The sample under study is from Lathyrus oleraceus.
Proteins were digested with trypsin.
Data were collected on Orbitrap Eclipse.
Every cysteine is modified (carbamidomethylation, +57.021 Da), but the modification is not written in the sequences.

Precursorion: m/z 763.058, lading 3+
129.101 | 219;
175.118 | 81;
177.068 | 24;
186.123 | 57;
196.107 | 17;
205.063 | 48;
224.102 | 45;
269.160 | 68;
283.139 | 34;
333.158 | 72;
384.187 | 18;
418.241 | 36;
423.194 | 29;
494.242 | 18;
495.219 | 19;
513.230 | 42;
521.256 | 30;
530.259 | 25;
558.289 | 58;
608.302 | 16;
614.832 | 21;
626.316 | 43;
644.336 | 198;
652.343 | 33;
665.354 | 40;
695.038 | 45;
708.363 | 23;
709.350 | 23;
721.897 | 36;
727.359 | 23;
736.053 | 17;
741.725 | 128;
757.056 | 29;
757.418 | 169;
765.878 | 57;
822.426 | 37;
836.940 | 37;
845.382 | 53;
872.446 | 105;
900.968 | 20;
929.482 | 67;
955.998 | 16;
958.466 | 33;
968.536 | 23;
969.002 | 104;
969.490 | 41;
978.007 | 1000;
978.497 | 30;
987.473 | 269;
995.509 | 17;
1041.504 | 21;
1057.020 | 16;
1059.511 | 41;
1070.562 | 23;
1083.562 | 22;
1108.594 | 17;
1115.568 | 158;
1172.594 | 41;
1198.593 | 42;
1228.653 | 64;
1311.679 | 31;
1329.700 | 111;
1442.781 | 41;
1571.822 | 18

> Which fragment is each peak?
y1 +R 175.118
y3 +KD 418.241
y5 +PE 644.336
y6 +L 757.418
y7 +D 872.446
y8 +D 987.473
y8^2+ 494.242
y9 +K 1115.568
y9^2+ 558.289
y10 +L 1228.653
y10^2+ 614.832
y11 +T 1329.700
y11^2+ 665.354
y12 +I 1442.781
y12^2+ 721.897
y13 +E 1571.822
y14^2+ +T 836.940
y15^2+ +Q 900.968
y16^2+ +G 929.482
y17^2+ +P 978.007
y17^3+ 652.343
y18^3+ +K 695.038
y19^2+ +G 1070.562
b2 +M(ox)G 205.063
b3 +K 333.158
b8 845.382
b8^2+ 423.194
b9 +I 958.466
b10 +T 1059.511
b10^2+ 530.259
b11 +L 1172.594
b13^2+ +KD 708.363
b14^2+ +D 765.878
b15^2+ +L 822.426
b19^2+ 1057.020
y11-H2O 1311.679
y17-H2O^2+ 969.002
y17-NH3^2+ 969.490
b3-CH4SO 269.160
b10-CH4SO 995.509
b10-H2O 1041.504
b10-H2O^2+ 521.256
b11-CH4SO 1108.594
a2 177.068
precursor-CH4SO^3+ 741.725
precursor-H2O^3+ 757.056
int. GK 186.123
int. PGQ 283.139
int. PGQT 384.187
int. PGQTE 513.230
int. PGQTEI 626.316

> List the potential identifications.
M(ox)GKPGQTEITLKDDLPEKDR
Match probability: 99%
Alternatives: n/a